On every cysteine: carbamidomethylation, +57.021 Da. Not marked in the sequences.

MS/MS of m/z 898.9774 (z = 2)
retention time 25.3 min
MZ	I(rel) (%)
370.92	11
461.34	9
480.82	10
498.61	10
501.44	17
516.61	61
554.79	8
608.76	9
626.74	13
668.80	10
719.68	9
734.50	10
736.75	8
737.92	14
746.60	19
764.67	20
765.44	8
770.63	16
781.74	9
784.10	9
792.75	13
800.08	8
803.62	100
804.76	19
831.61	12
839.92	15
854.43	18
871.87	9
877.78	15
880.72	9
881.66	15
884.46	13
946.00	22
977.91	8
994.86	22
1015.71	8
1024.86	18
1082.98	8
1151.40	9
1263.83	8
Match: GVTPGLGTVLVGDDPGSQK
Estimated probability: 90%
Modifications: none
Theoretical neutral mass: 1795.9316 Da
Share of listed intensity explained: 49%
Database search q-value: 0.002
Source protein: Bifunctional protein FolD (folD, A0ABN4DR44)
Protein positions: 30-48
Organism: Streptomyces lividans
Precursor neutral mass: 1795.940 Da
What each peak is: 803.62 is y8, 516.61 is y5, 994.86 is b11, 764.67 is b9-H2O, 746.60 is y7, 804.76 is y8 M+1, 770.63 is y16++, 877.78 is b10-H2O, 608.76 is y12++, 1263.83 is b14-H2O, 1015.71 is y10, 977.91 is b11-NH3

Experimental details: The biological material was derived from Streptomyces lividans TK24. Recorded for this sample: strain: TK24; material: culture supernatant (secretome); medium: minimal medium; time: late-log exponential phase; method: in-solution digestion. Proteolytic enzyme: trypsin. The fragmentation method was CID. MS2 resolution: low (0.5 m/z tolerance).